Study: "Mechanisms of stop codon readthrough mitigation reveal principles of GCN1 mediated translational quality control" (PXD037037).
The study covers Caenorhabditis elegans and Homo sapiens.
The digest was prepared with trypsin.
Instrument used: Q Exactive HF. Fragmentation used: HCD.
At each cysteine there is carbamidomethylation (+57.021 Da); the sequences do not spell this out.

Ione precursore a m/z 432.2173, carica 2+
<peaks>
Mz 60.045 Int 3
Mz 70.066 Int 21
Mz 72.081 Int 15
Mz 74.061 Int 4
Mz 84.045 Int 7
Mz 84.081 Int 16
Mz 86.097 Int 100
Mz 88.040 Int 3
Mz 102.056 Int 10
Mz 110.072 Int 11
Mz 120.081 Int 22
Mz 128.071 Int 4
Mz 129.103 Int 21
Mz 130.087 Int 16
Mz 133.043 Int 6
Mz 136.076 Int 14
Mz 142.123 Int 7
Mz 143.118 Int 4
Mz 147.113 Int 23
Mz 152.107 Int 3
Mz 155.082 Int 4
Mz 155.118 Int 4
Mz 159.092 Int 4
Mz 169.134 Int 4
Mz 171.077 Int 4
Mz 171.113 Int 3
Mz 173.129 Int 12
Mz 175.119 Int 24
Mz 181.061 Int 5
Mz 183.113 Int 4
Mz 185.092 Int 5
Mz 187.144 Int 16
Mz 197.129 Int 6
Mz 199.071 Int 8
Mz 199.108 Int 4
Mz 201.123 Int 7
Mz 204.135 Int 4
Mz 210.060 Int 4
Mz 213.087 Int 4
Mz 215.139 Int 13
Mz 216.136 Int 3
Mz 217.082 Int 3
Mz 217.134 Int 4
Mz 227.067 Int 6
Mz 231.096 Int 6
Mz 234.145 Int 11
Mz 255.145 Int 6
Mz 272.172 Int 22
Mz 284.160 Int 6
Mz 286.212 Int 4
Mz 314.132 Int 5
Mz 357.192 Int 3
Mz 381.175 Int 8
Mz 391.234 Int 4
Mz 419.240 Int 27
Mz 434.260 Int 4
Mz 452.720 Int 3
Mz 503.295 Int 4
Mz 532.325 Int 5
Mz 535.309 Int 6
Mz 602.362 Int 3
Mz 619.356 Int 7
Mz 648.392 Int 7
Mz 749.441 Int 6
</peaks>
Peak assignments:
175.119 → y1 +R
272.172 → y2 +P
419.240 → y3 +F
532.325 → y4 +I
619.356 → y5 +S
255.145 → y2-NH3
227.067 → b2-H2O
102.056 → a1
217.082 → a2
173.129 → int. SI-CO
183.113 → int. SI-H2O
201.123 → int. SI
60.045 → imm S
70.066 → imm P
84.045 → imm E-H2O
86.097 → imm L/I
88.040 → imm D
120.081 → imm F
Sequence: EDSIFPR, very strong
Mods: none; Error: +1.8 ppm; Matched intensity: 47%; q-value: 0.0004; Taxon: Caenorhabditis elegans; Precursor neutral mass: 862.420 Da; Residues the ladder does not order: E1-D2